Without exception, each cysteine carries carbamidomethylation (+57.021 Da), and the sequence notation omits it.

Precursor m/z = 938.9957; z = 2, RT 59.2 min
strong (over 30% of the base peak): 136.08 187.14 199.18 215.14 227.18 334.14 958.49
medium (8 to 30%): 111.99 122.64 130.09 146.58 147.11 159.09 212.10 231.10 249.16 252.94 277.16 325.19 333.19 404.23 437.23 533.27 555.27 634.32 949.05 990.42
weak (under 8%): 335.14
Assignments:
  147.11 y1 +K
  333.19 y2 +W
  404.23 y3 +A
  533.27 y4 +E
  634.32 y5 +T
  958.49 y8 +PNL
  227.18 b2 +LL
  130.09 y1-NH3
  199.18 a2
  187.14 int(LT-CO)
  212.10 int(NP)
  215.14 int(LT)
  231.10 int(TE)
  249.16 int(YL-CO)
  277.16 int(YL)
  325.19 int(PNL)
  136.08 immonium Y
  159.09 immonium W
Peptide candidates: {"LLTSYLNNPNLTEAWK": "90%"}
Mods: none
Molecular formula: C86H133N21O26
Mass error: +2.0 ppm
Source protein: Transglutaminase-like domain-containing protein (TPE_1438, S5ZZX4)
Precursor neutral mass: 1875.977 Da
Stretches of unproven order: T3-N8, P9-L11

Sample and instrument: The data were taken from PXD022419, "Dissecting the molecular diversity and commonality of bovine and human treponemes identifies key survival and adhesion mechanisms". The sample: organism: Treponema pedis; material: cell pellet. Digestion: trypsin. Source instrument: Q Exactive.